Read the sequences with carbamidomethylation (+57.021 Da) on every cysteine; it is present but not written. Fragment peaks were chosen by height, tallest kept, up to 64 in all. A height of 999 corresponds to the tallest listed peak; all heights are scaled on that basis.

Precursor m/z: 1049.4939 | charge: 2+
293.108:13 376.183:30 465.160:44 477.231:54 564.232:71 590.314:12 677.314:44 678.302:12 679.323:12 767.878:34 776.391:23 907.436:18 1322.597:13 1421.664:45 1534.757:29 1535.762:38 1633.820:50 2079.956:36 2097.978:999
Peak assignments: 1421.664 = y12+; 1534.757 = y13+; 767.878 = y13++; 1633.820 = y14+; 465.160 = b4+; 564.232 = b5+; 677.314 = b6+; 2097.978 = precursor+; 1535.762 = y13+ isotope
Putative IDs:
- GDEYVINGQK[Lactyl]M[Oxidation]WITNGGK: 30%
Measured neutral mass: 2096.973 Da

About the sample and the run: The biological source of the sample is Mus musculus. Conditions of this sample: material: kidney. The peptides result from digestion with trypsin. The measurements were made on timsTOF Pro. Processing: isotope clusters collapsed and converted to charge 1; other peaks left as measured.